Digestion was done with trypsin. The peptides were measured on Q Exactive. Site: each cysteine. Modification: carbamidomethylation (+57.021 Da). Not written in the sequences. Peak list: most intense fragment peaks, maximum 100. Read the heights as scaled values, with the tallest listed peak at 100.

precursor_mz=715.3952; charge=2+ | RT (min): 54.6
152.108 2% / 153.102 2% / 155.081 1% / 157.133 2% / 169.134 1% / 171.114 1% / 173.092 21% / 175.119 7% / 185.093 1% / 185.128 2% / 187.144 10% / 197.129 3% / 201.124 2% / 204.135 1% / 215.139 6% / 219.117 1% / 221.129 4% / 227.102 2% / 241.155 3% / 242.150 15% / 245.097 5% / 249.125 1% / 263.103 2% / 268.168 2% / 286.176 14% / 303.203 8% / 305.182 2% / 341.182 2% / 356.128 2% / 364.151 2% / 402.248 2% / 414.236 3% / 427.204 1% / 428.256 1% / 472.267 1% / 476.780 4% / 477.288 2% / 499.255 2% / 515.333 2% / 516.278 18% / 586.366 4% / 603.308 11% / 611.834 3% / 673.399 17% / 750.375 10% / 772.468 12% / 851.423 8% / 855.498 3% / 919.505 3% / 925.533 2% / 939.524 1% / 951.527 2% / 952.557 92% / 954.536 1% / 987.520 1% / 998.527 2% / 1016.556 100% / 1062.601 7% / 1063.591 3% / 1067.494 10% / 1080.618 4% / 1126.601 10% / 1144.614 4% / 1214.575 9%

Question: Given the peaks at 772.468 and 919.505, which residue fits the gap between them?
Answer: The gap is 147.037, which matches methionine (M) with oxidation, residue mass 147.035.

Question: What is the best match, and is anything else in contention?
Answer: TALQPM(ox)VSALNIR
Match confidence: 99%

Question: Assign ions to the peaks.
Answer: 155.081 (b2-18); 157.133 (internal-AL-28); 173.092 (b2); 175.119 (y1); 185.128 (internal-AL); 242.150 (internal-LQ); 245.097 (internal-PM(ox)); 268.168 (b3-18); 286.176 (b3); 402.248 (y3); 414.236 (b4); 515.333 (y4); 586.366 (y5); 673.399 (y6); 772.468 (y7); 919.505 (y8); 952.557 (y9-64); 1016.556 (y9); 1080.618 (y10-64); 1126.601 (y10-18); 1144.614 (y10)